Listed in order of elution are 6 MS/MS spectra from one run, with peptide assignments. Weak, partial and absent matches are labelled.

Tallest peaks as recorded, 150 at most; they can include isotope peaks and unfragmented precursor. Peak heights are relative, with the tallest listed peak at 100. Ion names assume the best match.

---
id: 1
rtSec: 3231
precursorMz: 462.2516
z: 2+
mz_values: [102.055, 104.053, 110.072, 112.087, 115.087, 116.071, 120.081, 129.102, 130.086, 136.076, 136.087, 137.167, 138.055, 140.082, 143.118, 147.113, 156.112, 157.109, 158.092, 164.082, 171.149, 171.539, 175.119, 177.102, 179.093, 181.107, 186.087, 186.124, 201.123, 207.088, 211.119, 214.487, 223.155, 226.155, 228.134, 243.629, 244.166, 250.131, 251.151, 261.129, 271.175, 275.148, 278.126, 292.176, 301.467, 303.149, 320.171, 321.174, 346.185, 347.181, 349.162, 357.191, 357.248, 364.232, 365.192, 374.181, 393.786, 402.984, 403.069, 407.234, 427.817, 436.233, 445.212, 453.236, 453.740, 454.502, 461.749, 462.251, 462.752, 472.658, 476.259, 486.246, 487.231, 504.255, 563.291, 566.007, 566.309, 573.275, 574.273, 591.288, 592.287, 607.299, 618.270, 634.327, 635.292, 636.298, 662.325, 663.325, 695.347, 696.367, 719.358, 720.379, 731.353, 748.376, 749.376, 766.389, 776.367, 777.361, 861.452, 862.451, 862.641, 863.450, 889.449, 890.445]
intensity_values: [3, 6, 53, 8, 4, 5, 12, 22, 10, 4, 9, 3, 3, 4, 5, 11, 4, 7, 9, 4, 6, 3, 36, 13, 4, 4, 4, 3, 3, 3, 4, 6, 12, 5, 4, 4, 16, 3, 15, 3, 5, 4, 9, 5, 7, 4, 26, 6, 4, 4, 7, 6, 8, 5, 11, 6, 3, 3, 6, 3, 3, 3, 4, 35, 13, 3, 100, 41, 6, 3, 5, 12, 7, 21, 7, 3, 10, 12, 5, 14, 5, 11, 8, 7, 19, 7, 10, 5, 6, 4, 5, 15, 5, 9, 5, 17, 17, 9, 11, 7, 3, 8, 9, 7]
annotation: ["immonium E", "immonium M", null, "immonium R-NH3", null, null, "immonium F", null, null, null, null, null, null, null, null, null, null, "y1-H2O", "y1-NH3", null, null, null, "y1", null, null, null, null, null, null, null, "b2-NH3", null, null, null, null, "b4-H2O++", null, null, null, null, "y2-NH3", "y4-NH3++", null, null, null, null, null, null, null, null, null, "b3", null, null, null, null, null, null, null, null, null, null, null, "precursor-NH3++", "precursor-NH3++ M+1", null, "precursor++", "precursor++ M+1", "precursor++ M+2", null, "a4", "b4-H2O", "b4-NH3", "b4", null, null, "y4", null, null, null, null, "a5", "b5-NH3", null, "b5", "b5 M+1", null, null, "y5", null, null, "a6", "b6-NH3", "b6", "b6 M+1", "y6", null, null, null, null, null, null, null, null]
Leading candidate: RAEFMLR as its M+1 isotope
Match confidence: 0.99
Other possibilities: none found
Elemental formula: C40H67N13O10S | Cleavages seen: 6 of 6

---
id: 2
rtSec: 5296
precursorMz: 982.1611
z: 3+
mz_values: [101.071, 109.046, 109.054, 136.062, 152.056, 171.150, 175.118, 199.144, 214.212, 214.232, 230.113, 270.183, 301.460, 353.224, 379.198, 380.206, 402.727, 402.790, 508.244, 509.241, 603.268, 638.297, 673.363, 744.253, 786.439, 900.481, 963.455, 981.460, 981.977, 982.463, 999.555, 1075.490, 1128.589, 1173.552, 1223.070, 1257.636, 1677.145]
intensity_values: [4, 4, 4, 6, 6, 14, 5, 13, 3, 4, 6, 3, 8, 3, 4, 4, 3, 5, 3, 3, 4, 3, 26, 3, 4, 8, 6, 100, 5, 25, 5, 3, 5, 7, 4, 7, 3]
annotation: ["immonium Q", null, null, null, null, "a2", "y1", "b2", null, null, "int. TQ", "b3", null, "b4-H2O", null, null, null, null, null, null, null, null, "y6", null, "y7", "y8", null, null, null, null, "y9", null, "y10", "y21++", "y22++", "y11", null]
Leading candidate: VVATQVESSSVN(deam)DQQLEEVNLPSEGKR as its M+1 isotope
Match confidence: 0.50
Other possibilities: VVATQVESSSVNDQ(deam)QLEEVNLPSEGKR as its M+1 isotope - 0.15; VVATQVESSSVNDQQ(deam)LEEVNLPSEGKR as its M+1 isotope - 0.10; VVATQVESSSVNDQQLEEVNLPSEGKR as its M+2 isotope - 0.10
The 1 Da shift has two readings: isotope or deamidation.

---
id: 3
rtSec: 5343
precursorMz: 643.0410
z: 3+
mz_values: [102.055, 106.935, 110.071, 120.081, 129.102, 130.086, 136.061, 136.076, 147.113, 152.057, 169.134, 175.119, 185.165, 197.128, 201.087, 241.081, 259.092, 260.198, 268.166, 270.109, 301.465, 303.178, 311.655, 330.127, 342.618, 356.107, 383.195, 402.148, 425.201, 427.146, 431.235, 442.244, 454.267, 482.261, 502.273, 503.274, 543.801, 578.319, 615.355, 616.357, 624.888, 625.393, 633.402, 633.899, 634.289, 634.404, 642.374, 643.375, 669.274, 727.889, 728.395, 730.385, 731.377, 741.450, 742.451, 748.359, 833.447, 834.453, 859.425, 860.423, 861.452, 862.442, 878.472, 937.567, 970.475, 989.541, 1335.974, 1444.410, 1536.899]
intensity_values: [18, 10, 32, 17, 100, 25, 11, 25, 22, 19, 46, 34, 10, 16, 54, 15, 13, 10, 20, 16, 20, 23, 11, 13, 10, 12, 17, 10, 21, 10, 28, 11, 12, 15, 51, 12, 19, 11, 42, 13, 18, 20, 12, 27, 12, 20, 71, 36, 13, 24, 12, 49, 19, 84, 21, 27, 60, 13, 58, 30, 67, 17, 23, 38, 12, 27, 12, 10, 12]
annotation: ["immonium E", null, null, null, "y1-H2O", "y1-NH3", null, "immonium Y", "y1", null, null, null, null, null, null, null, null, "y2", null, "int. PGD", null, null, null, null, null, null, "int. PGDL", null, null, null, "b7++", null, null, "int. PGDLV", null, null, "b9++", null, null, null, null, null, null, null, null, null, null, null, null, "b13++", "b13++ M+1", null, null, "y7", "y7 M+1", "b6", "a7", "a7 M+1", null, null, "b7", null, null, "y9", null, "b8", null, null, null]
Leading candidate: RIEEYGLKPVPGDLVLK as its M+1 isotope
Match confidence: 0.99
Other possibilities: none found
Elemental formula: C89H148N22O25 | Cleavages seen: 8 of 16

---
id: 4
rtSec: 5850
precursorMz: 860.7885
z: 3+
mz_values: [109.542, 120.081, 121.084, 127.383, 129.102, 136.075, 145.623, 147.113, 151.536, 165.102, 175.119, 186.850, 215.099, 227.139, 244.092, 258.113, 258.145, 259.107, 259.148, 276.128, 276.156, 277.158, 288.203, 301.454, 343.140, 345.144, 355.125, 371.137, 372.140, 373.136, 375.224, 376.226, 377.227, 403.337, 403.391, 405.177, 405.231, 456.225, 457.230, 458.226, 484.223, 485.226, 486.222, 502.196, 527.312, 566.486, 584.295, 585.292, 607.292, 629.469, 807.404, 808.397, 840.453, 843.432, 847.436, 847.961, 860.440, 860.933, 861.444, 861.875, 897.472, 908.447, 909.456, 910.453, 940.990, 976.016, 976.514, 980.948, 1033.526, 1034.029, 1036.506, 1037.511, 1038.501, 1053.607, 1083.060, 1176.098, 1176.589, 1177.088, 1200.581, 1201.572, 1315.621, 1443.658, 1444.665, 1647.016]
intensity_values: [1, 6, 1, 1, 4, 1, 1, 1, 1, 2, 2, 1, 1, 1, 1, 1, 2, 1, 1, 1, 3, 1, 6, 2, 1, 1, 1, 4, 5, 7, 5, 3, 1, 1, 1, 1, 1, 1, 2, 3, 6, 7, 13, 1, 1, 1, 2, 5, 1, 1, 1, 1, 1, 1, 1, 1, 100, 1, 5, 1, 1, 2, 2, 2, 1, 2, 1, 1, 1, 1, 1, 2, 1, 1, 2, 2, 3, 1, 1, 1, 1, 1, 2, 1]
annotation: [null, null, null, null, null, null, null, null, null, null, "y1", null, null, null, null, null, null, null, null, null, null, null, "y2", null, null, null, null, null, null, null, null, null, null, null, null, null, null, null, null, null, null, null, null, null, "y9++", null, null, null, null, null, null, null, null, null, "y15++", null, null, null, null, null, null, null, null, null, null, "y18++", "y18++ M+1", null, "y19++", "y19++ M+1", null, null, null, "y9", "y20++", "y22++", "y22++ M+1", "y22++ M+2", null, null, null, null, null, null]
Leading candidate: VKGEVDASVPELEGDLRGPQVDIR as its M+2 isotope
Match confidence: 0.90
Other possibilities: none found
Elemental formula: C110H184N32O39 | Cleavages seen: 8 of 23

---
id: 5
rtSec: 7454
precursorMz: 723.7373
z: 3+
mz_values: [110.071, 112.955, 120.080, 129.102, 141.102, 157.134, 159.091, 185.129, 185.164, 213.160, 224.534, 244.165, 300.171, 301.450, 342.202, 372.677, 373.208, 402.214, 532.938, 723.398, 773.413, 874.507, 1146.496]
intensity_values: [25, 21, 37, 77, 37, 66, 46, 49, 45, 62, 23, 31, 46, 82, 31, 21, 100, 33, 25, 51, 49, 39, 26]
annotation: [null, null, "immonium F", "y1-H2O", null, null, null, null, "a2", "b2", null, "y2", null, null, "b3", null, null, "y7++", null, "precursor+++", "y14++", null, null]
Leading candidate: IVELPAPANFLSLSNETKPK as its M+1 isotope
Match confidence: 0.90
Other possibilities: none found
Elemental formula: C99H162N24O30 | Cleavages seen: 5 of 19

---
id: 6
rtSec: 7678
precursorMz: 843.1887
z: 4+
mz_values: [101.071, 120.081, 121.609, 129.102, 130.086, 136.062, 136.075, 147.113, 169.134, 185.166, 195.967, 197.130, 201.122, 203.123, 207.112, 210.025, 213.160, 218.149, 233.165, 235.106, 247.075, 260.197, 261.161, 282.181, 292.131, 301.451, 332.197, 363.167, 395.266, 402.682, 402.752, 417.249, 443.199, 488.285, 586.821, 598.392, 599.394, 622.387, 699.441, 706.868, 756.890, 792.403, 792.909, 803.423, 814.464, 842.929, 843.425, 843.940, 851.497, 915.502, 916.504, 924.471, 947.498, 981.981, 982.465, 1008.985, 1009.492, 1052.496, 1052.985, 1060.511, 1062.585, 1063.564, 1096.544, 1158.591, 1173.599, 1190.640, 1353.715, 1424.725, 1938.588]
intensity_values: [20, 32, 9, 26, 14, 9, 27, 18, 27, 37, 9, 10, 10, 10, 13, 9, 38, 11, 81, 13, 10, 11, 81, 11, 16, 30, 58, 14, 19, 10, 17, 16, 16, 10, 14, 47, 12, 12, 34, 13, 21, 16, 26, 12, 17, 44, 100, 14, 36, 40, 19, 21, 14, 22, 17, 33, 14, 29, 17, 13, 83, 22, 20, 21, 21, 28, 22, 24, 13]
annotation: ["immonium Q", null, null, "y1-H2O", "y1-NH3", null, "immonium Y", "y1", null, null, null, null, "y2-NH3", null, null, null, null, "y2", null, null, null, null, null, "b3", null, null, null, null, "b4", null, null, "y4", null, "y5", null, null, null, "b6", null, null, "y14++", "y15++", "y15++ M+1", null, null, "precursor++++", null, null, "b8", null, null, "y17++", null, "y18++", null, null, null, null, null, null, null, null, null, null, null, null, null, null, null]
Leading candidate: IPALLNTQPVMDLDYTATDRNPQALEAAQAK as its M+1 isotope
Match confidence: 0.90
Other possibilities: none found
Elemental formula: C146H238N40O49S | Cleavages seen: 12 of 30

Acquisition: The sample analysed here came from Sus scrofa domesticus. Proteolysis: trypsin. Instrument used: Q Exactive HF. Fragmentation used: HCD.